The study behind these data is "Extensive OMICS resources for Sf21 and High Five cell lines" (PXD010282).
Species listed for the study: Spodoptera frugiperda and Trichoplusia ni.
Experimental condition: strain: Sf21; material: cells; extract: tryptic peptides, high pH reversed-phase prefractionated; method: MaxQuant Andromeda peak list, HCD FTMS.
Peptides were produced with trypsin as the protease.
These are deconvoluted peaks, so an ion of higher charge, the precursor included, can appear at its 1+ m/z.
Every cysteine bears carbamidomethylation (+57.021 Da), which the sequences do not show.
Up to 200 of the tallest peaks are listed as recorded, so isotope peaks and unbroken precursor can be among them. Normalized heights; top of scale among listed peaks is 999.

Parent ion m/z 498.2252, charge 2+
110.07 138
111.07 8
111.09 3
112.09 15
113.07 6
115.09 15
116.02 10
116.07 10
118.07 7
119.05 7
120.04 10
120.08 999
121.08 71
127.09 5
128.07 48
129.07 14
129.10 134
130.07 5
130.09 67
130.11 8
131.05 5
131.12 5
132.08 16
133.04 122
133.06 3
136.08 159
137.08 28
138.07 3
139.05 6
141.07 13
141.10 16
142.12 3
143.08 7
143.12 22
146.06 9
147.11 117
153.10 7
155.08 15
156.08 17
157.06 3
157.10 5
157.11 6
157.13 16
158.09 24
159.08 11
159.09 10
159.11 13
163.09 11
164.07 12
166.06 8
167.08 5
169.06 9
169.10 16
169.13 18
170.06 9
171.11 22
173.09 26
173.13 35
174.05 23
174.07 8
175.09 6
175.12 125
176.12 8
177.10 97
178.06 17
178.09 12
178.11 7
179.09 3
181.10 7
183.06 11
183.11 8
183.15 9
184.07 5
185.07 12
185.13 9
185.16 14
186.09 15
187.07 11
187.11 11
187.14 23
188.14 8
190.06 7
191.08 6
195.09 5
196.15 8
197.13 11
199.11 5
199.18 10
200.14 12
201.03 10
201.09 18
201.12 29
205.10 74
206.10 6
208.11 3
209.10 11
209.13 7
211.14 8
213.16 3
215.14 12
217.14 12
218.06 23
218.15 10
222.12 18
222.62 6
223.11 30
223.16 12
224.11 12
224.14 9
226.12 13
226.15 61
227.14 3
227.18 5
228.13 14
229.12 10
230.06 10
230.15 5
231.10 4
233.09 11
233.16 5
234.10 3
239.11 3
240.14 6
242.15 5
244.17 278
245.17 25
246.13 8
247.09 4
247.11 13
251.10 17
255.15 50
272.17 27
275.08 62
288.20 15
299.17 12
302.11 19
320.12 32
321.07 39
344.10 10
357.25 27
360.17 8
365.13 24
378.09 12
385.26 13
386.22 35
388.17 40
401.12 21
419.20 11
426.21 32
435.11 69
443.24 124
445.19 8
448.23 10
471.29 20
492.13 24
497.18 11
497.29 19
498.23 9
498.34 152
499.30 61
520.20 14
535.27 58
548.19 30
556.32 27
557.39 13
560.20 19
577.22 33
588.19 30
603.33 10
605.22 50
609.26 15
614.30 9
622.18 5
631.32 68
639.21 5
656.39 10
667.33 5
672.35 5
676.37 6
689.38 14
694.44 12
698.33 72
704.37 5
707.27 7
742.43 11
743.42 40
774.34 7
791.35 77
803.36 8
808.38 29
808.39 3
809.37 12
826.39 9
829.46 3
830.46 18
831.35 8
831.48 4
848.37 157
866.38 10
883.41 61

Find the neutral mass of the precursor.
994.436 Da. Working: subtract the proton mass 1.00728 from the m/z, then multiply by 2.

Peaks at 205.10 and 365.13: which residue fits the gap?
The gap amounts to 160.03; the matching residue is cysteine (C) with carbamidomethylation at residue mass 160.03.

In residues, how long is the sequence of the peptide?
Number of residues: 8.

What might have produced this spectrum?
FGCCNLPK (99%)

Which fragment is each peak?
147.11 is y1, 244.17 is y2, 357.25 is y3, 471.29 is y4, 631.32 is y5, 791.35 is y6, 848.37 is y7, 205.10 is b2, 365.13 is b3, 639.21 is b5, 129.10 is y1-H2O, 130.09 is y1-NH3, 226.15 is y2-H2O, 227.14 is y2-NH3, 614.30 is y5-NH3, 831.35 is y7-NH3, 622.18 is b5-NH3, 177.10 is a2, 183.15 is internal LP-CO, 190.06 is internal GC-CO, 200.14 is internal NL-CO, 211.14 is internal LP, 218.06 is internal GC, 228.13 is internal NL, 247.09 is internal CN-CO, 275.08 is internal CN, 321.07 is internal CC, 378.09 is internal GCC, 388.17 is internal CNL, 435.11 is internal CCN, 492.13 is internal GCCN, 548.19 is internal CCNL, 120.08 is immonium F, 133.04 is immonium C(cam), 121.08 is immonium F M+1, 130.11 is y1-H2O M+1, 178.11 is a2 M+1, 206.10 is b2 M+1, 245.17 is y2 M+1

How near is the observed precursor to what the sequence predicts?
Against the calculated m/z of 498.2255, the error is -0.6 ppm.

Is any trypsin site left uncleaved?
It has none.

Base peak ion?
The ion observed at m/z 120.08 is immonium F. It represents the immonium ion of phenylalanine.